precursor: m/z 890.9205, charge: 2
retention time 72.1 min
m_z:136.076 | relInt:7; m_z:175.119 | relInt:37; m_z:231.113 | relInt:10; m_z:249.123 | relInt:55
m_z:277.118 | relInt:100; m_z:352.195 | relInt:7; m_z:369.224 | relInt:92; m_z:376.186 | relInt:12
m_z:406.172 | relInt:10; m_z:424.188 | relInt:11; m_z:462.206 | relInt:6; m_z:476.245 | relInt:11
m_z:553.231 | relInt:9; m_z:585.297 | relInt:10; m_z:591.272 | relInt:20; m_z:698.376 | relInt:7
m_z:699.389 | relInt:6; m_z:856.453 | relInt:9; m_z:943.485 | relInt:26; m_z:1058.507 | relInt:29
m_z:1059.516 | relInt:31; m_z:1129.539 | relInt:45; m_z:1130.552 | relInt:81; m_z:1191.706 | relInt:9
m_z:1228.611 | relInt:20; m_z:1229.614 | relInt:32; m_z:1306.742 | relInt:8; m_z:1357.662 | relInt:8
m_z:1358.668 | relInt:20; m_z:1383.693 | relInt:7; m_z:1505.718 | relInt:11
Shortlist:
- EFFEVADSSAISEPPR, very high
Mods: none
Calculated mass: 1779.8315 Da
Error: -2.9 ppm
Cleavages seen: 11 of 15
From protein: LemA family protein (F6W70_05135, A0A4Y4B5M3)
Residues: 170-185
Order not shown by the fragments: E1-F2, S9-A10, S12-E13
Fragment ions:
* 175.119 = y1
* 249.123 = a2
* 277.118 = b2
* 352.195 = y3-NH3
* 369.224 = y3
* 376.186 = internal-FEV
* 406.172 = b3-H2O
* 424.188 = b3
* 553.231 = b4
* 585.297 = y5
* 698.376 = y6
* 856.453 = y8
* 943.485 = y9
* 1058.507 = y10
* 1059.516 = y10 isotope
* 1129.539 = y11
* 1228.611 = y12
* 1357.662 = y13

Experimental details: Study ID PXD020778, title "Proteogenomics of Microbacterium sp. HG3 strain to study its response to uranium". Source organism: Microbacterium sp. Protease used: trypsin. Instrument: Q Exactive HF.